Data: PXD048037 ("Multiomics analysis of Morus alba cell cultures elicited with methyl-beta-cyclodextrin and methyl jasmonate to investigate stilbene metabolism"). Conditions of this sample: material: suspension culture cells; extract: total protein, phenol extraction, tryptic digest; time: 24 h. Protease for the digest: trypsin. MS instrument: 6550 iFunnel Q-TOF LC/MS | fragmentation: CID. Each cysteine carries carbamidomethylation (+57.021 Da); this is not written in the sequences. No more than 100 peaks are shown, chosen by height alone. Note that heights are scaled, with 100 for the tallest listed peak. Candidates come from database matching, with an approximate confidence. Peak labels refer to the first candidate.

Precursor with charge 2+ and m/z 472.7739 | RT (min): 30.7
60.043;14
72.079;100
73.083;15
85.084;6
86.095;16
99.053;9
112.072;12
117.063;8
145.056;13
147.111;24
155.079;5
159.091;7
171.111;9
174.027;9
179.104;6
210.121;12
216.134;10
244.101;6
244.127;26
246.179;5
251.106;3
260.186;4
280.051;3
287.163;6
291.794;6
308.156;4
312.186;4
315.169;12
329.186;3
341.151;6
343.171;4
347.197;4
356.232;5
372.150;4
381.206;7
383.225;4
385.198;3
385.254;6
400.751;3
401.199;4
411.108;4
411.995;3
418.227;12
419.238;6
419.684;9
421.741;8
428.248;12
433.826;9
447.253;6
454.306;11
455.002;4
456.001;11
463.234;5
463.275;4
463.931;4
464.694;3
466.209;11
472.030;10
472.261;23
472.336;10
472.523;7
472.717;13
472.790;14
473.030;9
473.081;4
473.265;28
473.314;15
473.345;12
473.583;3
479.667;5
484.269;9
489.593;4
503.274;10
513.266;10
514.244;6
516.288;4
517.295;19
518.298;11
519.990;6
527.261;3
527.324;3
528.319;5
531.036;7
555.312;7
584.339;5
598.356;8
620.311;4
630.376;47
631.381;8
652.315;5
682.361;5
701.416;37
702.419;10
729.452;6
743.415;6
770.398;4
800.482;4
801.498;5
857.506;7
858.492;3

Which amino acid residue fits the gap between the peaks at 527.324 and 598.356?
The difference is 71.032, which corresponds to alanine (A), residue mass 71.037.

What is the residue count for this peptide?
The peptide has 10 residues.

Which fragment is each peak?
147.111 -> y1 +K, 347.197 -> y3 +AE, 418.227 -> y4 +A, 517.295 -> y5 +V, 630.376 -> y6 +L, 701.416 -> y7 +A, 800.482 -> y8 +V, 400.751 -> y8++, 857.506 -> y9 +G, 244.127 -> b3 +SGV, 315.169 -> b4 +A, 428.248 -> b5 +L, 527.324 -> b6 +V, 598.356 -> b7 +A, 329.186 -> y3-H2O, 401.199 -> y4-NH3, 60.043 -> a1, 216.134 -> a3, 171.111 -> internal VA, 72.079 -> immonium V, 86.095 -> immonium L/I, 73.083 -> immonium V iso1, 518.298 -> y5 iso1, 631.381 -> y6 iso1, 702.419 -> y7 iso1

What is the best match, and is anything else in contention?
#1 SGVALVAAEK 99%

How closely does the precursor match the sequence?
With a calculated m/z of 472.7742, the error comes to -0.6 ppm.

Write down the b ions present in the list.
b3, b4, b5, b6 and b7.

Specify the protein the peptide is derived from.
glycine--tRNA ligase (L484_013137, W9RM55, Morus notabilis), residues 435 to 444.

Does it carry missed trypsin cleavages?
Missed sites: 0.